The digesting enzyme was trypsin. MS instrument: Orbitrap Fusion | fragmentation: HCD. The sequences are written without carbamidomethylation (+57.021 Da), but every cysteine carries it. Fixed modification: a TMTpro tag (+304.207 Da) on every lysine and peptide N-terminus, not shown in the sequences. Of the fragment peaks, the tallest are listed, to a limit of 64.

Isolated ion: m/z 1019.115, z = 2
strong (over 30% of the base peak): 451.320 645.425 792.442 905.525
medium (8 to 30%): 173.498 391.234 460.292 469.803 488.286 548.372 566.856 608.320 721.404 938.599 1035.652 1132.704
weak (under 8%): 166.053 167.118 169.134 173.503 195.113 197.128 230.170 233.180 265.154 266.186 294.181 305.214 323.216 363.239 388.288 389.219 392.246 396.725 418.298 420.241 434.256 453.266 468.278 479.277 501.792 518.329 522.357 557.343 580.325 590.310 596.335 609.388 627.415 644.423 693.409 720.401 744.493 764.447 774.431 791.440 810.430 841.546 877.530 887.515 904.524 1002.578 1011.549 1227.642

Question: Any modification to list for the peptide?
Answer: No reportable modification.

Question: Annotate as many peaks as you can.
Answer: 167.118 PP-CO internal; 169.134 PV-CO internal; 195.113 PP internal; 197.128 PV internal; 294.181 PPV internal; 305.214 intact tag; 389.219 PPPP internal; 391.234 PPPV internal; 392.246 b1; 451.320 y1; 479.277 b2; 488.286 PPPPV internal; 518.329 y7(2+); 548.372 y2; 566.856 y8(2+); 580.325 a3; 590.310 b3-H2O; 608.320 b3; 627.415 y3-H2O; 645.425 y3; 693.409 a4; 721.404 b4; 744.493 y4; 764.447 a5; 774.431 b5-H2O; 792.442 b5; 841.546 y5; 877.530 a6; 887.515 b6-H2O; 905.525 b6; 938.599 y6; 1002.578 b7; 1035.652 y7; 1132.704 y8

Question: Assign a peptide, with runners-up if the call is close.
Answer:
#1 SSEIALPPPPVPPK: 0.99

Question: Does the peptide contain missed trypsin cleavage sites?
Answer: Count: 0.